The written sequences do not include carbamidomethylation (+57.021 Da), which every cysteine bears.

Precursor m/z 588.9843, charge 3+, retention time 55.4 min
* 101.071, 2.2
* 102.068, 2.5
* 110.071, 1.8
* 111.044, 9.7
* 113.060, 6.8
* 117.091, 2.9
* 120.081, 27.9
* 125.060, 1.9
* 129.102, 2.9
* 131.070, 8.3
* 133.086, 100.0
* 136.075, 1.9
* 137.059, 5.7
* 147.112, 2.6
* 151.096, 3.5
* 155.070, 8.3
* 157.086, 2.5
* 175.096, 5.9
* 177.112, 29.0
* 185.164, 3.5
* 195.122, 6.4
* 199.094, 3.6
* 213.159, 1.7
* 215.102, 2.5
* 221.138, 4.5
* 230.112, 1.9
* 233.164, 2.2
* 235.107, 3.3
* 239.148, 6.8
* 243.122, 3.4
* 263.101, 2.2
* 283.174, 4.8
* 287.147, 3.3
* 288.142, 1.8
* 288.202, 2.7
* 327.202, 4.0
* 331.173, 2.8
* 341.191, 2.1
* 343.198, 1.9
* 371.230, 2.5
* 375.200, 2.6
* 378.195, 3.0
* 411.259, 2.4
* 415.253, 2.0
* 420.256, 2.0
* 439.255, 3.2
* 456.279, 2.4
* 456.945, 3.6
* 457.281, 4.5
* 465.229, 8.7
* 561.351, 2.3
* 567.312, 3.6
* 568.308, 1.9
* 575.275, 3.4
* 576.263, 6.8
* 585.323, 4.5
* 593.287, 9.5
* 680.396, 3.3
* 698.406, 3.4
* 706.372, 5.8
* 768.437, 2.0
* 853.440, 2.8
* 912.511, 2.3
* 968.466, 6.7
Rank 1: QTLLELVDFIQSGSSK
Match probability: 99%
Modifications: none; Chemical formula: C78H129N19O27; Calculated monoisotopic mass: 1763.9305 Da; Explained intensity: 28%; Protein match: Serine/threonine protein phosphatase 2A 57 kDa regulatory subunit B' beta isoform (B'BETA, O04376); Residues: 115-130; Species: Arabidopsis thaliana; Neutral mass: 1763.931 Da
Annotation: 120.081 (imm(F)), 593.287 (y6+), 465.229 (y5+), 576.263 (y6-NH3+), 968.466 (y9+), 706.372 (y7+), 585.323 (b5+), 567.312 (b5-H2O+), 575.275 (y6-H2O+), 698.406 (b6+), 680.396 (b6-H2O+), 439.255 (b4-NH3+), 378.195 (y4+), 129.102 (y1-H2O+), 853.440 (y8+), 147.112 (y1+), 456.279 (b4+), 101.071 (a1+), 343.198 (b3+), 230.112 (b2+), 288.142 (y6-H2O++)

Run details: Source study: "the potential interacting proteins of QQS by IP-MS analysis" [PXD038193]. The biological source of the sample is Arabidopsis thaliana. The sample: material: anthers; time: flower stage 12-15; genotype: QQS overexpression (35S:QQS-Flag); extract: anti-FLAG immunoprecipitation. Digest: trypsin. Setup: LTQ, HCD.